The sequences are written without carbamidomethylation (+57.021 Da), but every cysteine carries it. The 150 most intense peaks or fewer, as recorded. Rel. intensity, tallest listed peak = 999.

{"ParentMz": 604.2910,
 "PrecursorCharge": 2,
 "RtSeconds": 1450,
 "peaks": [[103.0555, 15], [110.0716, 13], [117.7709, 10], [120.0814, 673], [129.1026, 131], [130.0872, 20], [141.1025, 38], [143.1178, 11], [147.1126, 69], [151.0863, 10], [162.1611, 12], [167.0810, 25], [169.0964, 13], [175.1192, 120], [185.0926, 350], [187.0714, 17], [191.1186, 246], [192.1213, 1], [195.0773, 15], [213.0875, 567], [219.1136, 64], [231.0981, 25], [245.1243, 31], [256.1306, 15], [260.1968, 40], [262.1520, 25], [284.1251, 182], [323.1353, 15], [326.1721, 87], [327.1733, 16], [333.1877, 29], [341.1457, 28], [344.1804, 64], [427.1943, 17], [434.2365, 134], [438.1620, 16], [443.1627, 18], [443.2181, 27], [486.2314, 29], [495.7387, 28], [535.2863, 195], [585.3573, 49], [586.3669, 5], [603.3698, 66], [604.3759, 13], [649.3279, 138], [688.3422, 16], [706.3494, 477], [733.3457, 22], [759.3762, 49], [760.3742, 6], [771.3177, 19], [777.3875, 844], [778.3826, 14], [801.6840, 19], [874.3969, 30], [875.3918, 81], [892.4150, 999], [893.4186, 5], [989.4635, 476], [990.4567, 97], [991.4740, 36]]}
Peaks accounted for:
m/z 175.1192: y1 +R
m/z 262.1520: y2 +S
m/z 333.1877: y3 +A
m/z 434.2365: y4 +T
m/z 535.2863: y5 +T
m/z 649.3279: y6 +N
m/z 706.3494: y7 +G
m/z 777.3875: y8 +A
m/z 892.4150: y9 +D
m/z 989.4635: y10 +P
m/z 219.1136: b2 +FA
m/z 875.3918: b9
m/z 245.1243: y2-NH3
m/z 688.3422: y7-H2O
m/z 759.3762: y8-H2O
m/z 874.3969: y9-H2O
m/z 486.2314: y10-H2O²⁺
m/z 191.1186: a2
m/z 141.1025: int AP-CO
m/z 169.0964: int AP
m/z 185.0926: int PD-CO
m/z 187.0714: int DA
m/z 213.0875: int PD
m/z 284.1251: int APD
m/z 341.1457: int PDAG
m/z 120.0814: F immonium
m/z 192.1213: a2 isotope
m/z 760.3742: y8-H2O isotope
m/z 893.4186: y9 isotope
Potential peptides: {"FAPDAGNTTASR": 0.99}
Theoretical neutral mass: 1206.5629 Da; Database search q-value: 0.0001; Protein: Selenium-dependent molybdenum hydroxylase 1 (HMPREF9195_00863, A0AA87NTT9); Measured neutral mass: 1206.567 Da; Order taken from the database: F1-A2

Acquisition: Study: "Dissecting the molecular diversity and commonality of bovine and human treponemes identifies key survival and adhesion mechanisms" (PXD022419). Sample details: organism: Treponema sp. T19; material: cell pellet. Proteolytic enzyme: trypsin. Source instrument: Q Exactive.